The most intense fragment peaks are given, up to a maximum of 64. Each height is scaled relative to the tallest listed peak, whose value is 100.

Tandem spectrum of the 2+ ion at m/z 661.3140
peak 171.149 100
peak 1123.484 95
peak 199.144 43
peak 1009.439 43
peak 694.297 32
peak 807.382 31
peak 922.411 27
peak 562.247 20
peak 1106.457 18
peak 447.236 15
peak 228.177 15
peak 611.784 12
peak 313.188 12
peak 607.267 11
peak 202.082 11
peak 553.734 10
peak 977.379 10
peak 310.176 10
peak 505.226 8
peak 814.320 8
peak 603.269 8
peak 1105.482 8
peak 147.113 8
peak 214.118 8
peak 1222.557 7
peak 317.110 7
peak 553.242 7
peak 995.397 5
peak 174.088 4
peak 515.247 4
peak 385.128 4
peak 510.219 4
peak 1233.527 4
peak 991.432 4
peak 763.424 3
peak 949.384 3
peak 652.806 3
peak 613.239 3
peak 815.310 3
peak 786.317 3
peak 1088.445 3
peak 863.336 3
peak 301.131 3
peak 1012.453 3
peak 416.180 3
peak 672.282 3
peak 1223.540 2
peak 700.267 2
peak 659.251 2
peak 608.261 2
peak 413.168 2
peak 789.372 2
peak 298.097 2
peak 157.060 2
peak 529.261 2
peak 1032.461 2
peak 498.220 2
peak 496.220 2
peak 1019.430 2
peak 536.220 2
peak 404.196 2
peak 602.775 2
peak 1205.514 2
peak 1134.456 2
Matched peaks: {"y1": 147.113, "a2": 171.149, "NS-CO internal": 174.088, "b2": 199.144, "NS internal": 202.082, "VN internal": 214.118, "C(cam)H internal": 298.097, "HY internal": 301.131, "y2": 310.176, "b3": 313.188, "NSD internal": 317.110, "SC(cam)H internal": 385.128, "y6²⁺": 404.196, "VNSD internal": 416.180, "y3": 447.236, "y8-H2O²⁺": 496.220, "b5-NH3": 498.220, "y8²⁺": 505.226, "b5": 515.247, "y9-H2O²⁺": 553.242, "y9-NH3²⁺": 553.734, "y9²⁺": 562.247, "y10-H2O²⁺": 602.775, "y10-NH3²⁺": 603.269, "y4": 607.267, "y10²⁺": 611.784, "parent-NH3²⁺": 652.806, "y5": 694.297, "y6-H2O": 789.372, "y6": 807.382, "y7": 922.411, "y8-H2O": 991.432, "y8": 1009.439, "b9": 1012.453, "y9-H2O": 1105.482, "y9-NH3": 1106.457, "y9": 1123.484, "y10": 1222.557}
Peptide: VVNSDLSC(cam)HYK (confidence 99%)
PTMs: carbamidomethylation on C8
Formula: C56H88N16O19S
Error: +0.2 ppm
Explained intensity: 86%
Neutral mass: 1320.613 Da

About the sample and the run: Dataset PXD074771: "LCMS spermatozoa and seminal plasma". The sample was obtained from Equus caballus. Sample conditions: material: spermatozoa (semen pellet). Proteins were proteolysed with trypsin. Mass spectrometer: Q Exactive HF. Fragmentation method: HCD.